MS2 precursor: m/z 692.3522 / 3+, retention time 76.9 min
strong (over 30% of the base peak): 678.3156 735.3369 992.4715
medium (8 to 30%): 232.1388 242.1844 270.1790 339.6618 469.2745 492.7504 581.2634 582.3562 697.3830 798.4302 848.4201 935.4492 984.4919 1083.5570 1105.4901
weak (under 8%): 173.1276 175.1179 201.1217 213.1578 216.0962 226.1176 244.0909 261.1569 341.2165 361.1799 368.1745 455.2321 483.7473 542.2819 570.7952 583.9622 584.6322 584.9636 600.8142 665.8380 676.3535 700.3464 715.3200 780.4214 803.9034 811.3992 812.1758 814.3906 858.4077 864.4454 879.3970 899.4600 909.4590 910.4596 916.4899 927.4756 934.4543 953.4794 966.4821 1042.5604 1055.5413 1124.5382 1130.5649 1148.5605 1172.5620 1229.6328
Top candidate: [Carbamidomethyl]-LVAQLDTEGVGSLGPGYEGR
Posterior probability: 60%
Next best: something unlisted [40%]
Observed mass: 2074.035 Da
Identified fragments:
y7: 735.34
y6: 678.32
y10: 992.47
a2: 242.18
b9: 984.49
y9: 935.45
y6++: 339.66
b2: 270.18
y8: 848.42
b4: 469.27
b5: 582.36
b6: 697.38
y5: 581.26
b7: 798.43
b10: 1083.56
y2: 232.14
int SL: 201.12
b3: 341.22
y7++: 368.17
b8-H2O isotope: 910.46
b8: 927.48
y12: 1148.56
y3: 361.18
b8-H2O: 909.46
b9-H2O: 966.48
b7-H2O: 780.42
int SL-CO: 173.13
y1: 175.12

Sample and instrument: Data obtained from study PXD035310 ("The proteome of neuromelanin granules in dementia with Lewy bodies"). This one is from Homo sapiens. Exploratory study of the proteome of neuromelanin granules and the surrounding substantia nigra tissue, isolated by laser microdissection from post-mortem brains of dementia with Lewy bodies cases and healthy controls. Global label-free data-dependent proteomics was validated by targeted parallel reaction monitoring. Enzyme used for proteolysis: trypsin. Recorded with HCD fragmentation (instrument: Orbitrap Fusion Lumos).